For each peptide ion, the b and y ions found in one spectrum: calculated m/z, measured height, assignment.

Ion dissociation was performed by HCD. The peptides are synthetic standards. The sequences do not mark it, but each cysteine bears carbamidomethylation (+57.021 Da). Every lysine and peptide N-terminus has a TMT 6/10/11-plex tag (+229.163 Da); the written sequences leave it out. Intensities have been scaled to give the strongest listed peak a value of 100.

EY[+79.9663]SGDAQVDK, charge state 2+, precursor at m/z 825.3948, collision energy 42
[359.213,42] = b(1)
[376.276,100] = y(1)
[491.303,30] = y(2)
[590.371,23] = y(3)
[602.242,15] = b(2)
[689.274,8] = b(3)
[718.430,7] = y(4)
[746.296,5] = b(4)
[789.467,22] = y(5)
[861.323,57] = b(5)
[932.360,10] = b(6)
[961.515,3] = y(7)
[1048.547,5] = y(8)
[1060.419,15] = b(7)
[1159.487,4] = b(8)
[1274.514,13] = b(9)
[1291.577,4] = y(9)

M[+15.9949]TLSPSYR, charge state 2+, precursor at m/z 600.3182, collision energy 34
[175.119,100] = y(1)
[338.182,9] = y(2)
[377.206,21] = b(1)
[425.214,1] = y(3)
[478.253,8] = b(2)
[522.267,19] = y(4)
[609.299,16] = y(5)
[678.369,25] = b(4)
[722.383,51] = y(6)
[823.431,22] = y(7)
[862.454,9] = b(6)
[1025.517,5] = b(7)

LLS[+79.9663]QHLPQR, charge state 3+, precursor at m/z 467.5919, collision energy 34
[175.119,14] = y(1)
[200.619,2] = y(3)++
[303.178,2] = y(2)
[325.690,7] = y(5)++
[343.254,6] = b(1)
[400.230,100] = y(3)
[444.731,1] = b(5)++
[456.338,4] = b(2)
[513.314,28] = y(4)
[650.373,5] = y(5)

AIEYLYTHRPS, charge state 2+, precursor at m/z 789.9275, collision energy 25
[301.207,23] = b(1)
[359.204,4] = y(3)
[414.291,15] = b(2)
[496.263,7] = y(4)
[543.334,17] = b(3)
[597.310,5] = y(5)
[688.880,100] = b(9)++
[706.397,8] = b(4)
[737.406,16] = b(10)++
[760.374,12] = y(6)
[819.481,7] = b(5)
[873.458,7] = y(7)
[982.545,7] = b(6)
[1036.521,14] = y(8)
[1083.592,5] = b(7)
[1165.564,8] = y(9)
[1220.651,3] = b(8)
[1278.648,9] = y(10)

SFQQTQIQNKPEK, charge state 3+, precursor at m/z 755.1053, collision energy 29
[317.202,30] = b(1)
[376.276,32] = y(1)
[464.271,23] = b(2)
[480.318,12] = y(4)++
[505.318,7] = y(2)
[537.340,11] = y(5)++
[592.329,38] = b(3)
[601.369,18] = y(6)++
[602.371,100] = y(3)
[657.911,10] = y(7)++
[720.388,30] = b(4)
[721.940,5] = y(8)++
[772.464,12] = y(9)++
[821.435,21] = b(5)
[831.472,21] = b(10)++
[836.493,8] = y(10)++
[900.523,4] = y(11)++
[944.520,6] = b(12)++
[949.494,35] = b(6)
[959.629,11] = y(4)
[974.057,5] = y(12)++
[1062.578,19] = b(7)
[1073.672,12] = y(5)
[1190.637,12] = b(8)
[1201.730,11] = y(6)
[1304.680,12] = b(9)
[1314.815,5] = y(7)
[1442.873,3] = y(8)
[1543.921,3] = y(9)

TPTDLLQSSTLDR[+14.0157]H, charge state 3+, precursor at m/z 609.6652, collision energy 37
[156.077,11] = y(1)
[326.194,17] = y(2)
[331.218,20] = b(1)
[441.220,8] = y(3)
[529.318,4] = b(3)
[554.305,9] = y(4)
[644.345,100] = b(4)
[655.352,9] = y(5)
[742.384,10] = y(6)
[757.429,48] = b(5)
[829.416,21] = y(7)
[870.513,13] = b(6)
[957.475,8] = y(8)
[1070.559,2] = y(9)

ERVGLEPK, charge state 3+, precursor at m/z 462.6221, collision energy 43
[237.168,19] = y(2)++
[258.161,18] = b(2)++
[336.206,5] = b(4)++
[358.231,5] = y(4)++
[359.213,8] = b(1)
[376.276,66] = y(1)
[392.748,10] = b(5)++
[457.269,22] = b(6)++
[473.328,100] = y(2)
[505.795,7] = b(7)++
[514.327,5] = y(7)++
[515.314,10] = b(2)
[602.371,8] = y(3)
[614.382,14] = b(3)
[671.404,5] = b(4)
[772.477,5] = y(5)
[784.488,5] = b(5)
[913.530,8] = b(6)

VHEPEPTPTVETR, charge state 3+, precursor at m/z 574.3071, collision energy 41
[175.119,16] = y(1)
[233.652,24] = b(2)++
[276.167,46] = y(2)
[298.174,37] = b(3)++
[329.239,64] = b(1)
[346.700,60] = b(4)++
[351.693,18] = y(6)++
[402.217,6] = y(7)++
[405.209,8] = y(3)
[411.221,16] = b(5)++
[450.743,3] = y(8)++
[459.748,4] = b(6)++
[466.298,86] = b(2)
[504.278,18] = y(4)
[595.340,100] = b(3)
[605.325,31] = y(5)
[692.393,5] = b(4)
[702.378,96] = y(6)
[803.426,13] = y(7)
[821.435,18] = b(5)
[900.479,49] = y(8)
[1029.521,2] = y(9)
[1126.574,3] = y(10)

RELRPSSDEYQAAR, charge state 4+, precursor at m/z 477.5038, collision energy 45
[159.100,4] = y(3)++
[175.119,100] = y(1)
[193.639,11] = b(1)++
[246.156,30] = y(2)
[258.161,7] = b(2)++
[262.171,2] = b(4)+++
[294.522,3] = b(5)+++
[314.703,4] = b(3)++
[317.193,64] = y(3)
[323.533,3] = b(6)+++
[352.543,3] = b(7)+++
[386.271,9] = b(1)
[390.886,71] = b(8)+++
[392.753,11] = b(4)++
[433.900,8] = b(9)+++
[441.280,2] = b(5)++
[445.252,42] = y(4)
[484.796,4] = b(6)++
[515.314,7] = b(2)
[528.312,13] = b(7)++
[585.825,99] = b(8)++
[608.315,12] = y(5)
[628.398,3] = b(3)
[650.346,14] = b(9)++
[731.878,3] = b(10)++
[737.358,5] = y(6)
[784.499,1] = b(4)